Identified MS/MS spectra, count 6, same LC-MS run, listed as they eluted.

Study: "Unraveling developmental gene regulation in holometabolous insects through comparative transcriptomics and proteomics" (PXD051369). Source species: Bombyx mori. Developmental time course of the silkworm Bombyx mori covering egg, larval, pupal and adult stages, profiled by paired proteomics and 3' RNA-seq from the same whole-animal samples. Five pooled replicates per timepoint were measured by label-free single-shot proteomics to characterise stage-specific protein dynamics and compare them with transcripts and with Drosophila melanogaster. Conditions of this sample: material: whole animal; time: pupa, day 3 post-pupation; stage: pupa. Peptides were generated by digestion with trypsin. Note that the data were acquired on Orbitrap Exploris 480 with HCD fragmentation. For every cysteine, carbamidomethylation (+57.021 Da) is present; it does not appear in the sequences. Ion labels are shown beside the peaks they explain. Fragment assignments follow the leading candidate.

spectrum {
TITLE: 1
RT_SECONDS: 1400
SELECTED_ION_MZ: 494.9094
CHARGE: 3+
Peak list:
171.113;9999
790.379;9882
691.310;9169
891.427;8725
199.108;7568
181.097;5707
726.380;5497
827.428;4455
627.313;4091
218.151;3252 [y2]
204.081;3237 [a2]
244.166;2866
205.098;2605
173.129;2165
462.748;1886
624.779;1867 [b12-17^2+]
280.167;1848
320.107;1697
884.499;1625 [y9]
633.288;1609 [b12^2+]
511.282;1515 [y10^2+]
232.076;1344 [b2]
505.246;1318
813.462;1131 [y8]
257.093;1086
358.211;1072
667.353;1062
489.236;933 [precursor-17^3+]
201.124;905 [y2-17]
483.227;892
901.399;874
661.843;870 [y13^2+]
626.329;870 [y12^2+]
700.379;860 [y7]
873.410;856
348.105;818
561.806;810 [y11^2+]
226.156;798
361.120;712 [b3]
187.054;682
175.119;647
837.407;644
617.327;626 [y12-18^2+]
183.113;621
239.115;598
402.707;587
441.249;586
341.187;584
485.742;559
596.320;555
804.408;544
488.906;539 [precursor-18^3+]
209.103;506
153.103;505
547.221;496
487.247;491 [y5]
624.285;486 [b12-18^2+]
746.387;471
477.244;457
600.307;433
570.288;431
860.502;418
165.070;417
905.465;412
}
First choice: CAETHALGRPGDAK
Match confidence: near certain, 99%
Mods: only the fixed ones; Share of listed intensity explained: 19%; Neutral mass: 1481.706 Da

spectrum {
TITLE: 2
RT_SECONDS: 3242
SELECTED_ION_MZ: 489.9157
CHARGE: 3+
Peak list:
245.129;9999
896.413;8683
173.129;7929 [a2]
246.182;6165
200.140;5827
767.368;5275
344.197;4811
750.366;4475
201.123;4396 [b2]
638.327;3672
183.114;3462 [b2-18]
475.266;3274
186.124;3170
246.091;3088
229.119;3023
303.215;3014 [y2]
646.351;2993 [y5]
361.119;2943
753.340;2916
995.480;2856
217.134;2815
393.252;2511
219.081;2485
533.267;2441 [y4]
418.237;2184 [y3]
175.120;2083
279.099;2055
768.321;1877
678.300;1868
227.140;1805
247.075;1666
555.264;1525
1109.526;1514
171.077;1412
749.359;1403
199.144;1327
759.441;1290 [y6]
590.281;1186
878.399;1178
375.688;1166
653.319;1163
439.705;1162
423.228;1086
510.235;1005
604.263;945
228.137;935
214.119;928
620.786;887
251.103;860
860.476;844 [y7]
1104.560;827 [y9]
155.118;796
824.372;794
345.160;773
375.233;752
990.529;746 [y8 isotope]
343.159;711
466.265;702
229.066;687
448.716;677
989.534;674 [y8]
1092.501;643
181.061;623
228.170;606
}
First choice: TVYDETIIDDRK
Match confidence: near certain, 99%
Mods: none; Share of listed intensity explained: 21%; Neutral mass: 1466.725 Da
Another precursor seems to contribute: LDMNVEEYGDRK, charge 3, m/z 490.23; its peaks: b2 229.12, y4 475.27, y5 638.33, y6 767.37, y7 896.41, y8 995.48, y9 1109.53

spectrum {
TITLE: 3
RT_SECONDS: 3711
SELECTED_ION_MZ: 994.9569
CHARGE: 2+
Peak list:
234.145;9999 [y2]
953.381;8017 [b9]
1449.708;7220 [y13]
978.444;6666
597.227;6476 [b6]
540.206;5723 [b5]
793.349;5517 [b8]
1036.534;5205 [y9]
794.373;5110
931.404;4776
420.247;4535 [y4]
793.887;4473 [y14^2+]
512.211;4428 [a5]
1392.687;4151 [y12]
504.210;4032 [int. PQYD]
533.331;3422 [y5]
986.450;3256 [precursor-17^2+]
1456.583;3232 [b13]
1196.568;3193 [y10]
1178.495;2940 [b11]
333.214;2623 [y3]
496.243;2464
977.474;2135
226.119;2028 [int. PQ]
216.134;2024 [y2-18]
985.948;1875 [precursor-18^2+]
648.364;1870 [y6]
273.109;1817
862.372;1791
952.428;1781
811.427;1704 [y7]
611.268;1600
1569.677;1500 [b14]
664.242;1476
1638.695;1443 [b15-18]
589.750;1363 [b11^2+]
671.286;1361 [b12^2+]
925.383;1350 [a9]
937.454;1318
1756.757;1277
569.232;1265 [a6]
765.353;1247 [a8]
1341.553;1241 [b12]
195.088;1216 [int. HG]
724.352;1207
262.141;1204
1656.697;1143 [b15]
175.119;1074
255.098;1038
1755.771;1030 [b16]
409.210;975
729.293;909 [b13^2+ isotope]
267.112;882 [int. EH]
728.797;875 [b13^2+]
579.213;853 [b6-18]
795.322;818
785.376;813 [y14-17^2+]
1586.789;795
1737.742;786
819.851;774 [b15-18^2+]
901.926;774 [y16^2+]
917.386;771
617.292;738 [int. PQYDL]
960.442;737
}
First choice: DASEHGPVCPQYDLSVSK
Match confidence: near certain, 99%
Mods: only the fixed ones; Share of listed intensity explained: 74%; Neutral mass: 1987.899 Da

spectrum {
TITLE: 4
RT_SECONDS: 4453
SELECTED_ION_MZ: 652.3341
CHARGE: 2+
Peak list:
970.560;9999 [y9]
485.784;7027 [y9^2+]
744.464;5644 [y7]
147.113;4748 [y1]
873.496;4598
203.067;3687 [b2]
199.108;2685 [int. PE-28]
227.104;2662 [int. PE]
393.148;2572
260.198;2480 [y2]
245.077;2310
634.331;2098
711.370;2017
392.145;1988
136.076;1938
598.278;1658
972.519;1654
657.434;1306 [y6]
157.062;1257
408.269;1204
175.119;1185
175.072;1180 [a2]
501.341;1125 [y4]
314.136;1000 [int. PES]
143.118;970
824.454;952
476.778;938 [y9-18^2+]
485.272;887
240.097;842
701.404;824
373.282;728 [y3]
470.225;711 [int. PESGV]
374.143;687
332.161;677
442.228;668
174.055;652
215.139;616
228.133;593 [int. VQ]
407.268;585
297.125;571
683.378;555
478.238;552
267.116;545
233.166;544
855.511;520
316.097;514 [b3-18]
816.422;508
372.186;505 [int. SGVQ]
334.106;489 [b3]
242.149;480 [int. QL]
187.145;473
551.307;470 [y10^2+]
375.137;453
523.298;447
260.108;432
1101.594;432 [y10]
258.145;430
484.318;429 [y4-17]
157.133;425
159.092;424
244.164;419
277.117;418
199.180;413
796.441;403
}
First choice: SDMPESGVQLLK
Match confidence: near certain, 99%
Mods: none; Share of listed intensity explained: 55%; Neutral mass: 1302.654 Da

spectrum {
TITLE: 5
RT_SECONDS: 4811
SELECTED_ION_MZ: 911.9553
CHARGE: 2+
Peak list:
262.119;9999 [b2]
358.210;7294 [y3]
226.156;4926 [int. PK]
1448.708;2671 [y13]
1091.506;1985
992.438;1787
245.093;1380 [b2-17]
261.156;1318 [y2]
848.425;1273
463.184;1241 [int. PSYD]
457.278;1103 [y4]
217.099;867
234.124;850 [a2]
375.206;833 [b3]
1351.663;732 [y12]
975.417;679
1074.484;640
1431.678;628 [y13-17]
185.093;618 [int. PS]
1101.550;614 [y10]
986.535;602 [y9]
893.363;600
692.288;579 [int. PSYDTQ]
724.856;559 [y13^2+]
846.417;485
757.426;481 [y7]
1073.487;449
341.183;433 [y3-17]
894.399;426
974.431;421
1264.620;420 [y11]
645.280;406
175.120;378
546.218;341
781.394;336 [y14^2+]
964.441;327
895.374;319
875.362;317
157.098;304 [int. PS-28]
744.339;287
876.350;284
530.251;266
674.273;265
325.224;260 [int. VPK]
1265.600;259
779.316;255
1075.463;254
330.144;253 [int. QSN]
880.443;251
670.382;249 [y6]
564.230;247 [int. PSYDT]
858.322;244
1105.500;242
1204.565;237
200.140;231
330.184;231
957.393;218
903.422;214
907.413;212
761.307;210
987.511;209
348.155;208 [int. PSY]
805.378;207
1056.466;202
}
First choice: FNIPSYDTQSNVVPKN
Match confidence: near certain, 99%
Mods: none; Share of listed intensity explained: 70%; Neutral mass: 1821.896 Da

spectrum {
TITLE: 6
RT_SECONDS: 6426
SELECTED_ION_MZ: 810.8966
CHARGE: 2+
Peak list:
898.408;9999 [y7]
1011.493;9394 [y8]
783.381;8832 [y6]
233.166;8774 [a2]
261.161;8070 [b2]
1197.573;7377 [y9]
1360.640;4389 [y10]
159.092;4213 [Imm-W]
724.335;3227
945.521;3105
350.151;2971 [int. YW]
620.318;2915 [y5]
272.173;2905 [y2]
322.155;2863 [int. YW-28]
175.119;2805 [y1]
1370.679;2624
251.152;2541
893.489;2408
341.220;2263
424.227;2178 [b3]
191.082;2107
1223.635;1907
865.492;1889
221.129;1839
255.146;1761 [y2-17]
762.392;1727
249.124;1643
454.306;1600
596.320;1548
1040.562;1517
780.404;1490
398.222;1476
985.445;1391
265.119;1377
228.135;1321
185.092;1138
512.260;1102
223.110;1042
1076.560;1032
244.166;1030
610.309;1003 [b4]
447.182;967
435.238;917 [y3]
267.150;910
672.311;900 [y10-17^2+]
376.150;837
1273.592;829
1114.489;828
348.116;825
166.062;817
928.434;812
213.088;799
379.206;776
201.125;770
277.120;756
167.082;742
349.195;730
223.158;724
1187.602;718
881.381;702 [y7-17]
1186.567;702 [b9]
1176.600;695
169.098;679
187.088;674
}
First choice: FLYWIDYGQYPR
Match confidence: near certain, 99%
Mods: none; Share of listed intensity explained: 59%; Neutral mass: 1619.779 Da
Another precursor seems to contribute: GRDVPAPSIFFEEGGFPDYAMK, charge 3, m/z 810.72; its peaks: y4 512.26, b6 596.32, y6 724.34, b8 780.40, b9 893.49, y9 985.45, b10 1040.56, y10 1114.49